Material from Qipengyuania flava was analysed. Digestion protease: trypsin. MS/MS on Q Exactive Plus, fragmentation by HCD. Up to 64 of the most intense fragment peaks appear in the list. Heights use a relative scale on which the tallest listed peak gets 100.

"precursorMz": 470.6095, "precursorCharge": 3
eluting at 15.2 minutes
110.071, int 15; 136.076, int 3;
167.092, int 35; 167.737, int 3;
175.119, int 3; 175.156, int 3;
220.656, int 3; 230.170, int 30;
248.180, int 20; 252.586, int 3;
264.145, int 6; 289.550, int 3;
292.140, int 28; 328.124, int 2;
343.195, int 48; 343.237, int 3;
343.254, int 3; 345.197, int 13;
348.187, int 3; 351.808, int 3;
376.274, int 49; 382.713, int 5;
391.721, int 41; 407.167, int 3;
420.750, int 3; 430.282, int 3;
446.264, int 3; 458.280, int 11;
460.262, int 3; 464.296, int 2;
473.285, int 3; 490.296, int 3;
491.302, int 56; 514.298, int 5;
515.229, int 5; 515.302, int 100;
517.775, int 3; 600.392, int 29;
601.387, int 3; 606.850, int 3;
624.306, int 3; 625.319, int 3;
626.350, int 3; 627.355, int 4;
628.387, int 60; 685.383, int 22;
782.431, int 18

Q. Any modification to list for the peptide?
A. Yes. What should be reported: a TMT 6/10/11-plex tag on the N-terminus, carbamidomethylation on H6 and a TMT 6/10/11-plex tag on K8.

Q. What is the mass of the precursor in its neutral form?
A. 1408.807 Da, obtained as 3 × (m/z − 1.00728).

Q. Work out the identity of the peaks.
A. y1 376.27, y2 491.30, y3 685.38, y3^2+ 343.20, y4 782.43, y4^2+ 391.72, b1 345.20, b2 458.28, b3 515.30, b4 628.39, b6^2+ 460.26, b7^2+ 517.78, y4-18^2+ 382.71, a2 430.28, a4 600.39, int(PH[Carbamidomethyl]-28) 264.15, int(PH[Carbamidomethyl]) 292.14, int(PH[Carbamidomethyl]D) 407.17, immonium H 110.07, intact tag 230.17

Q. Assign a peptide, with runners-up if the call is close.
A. {"[TMT6plex]-DLGIPH[Carbamidomethyl]DK[TMT6plex]": "90%"}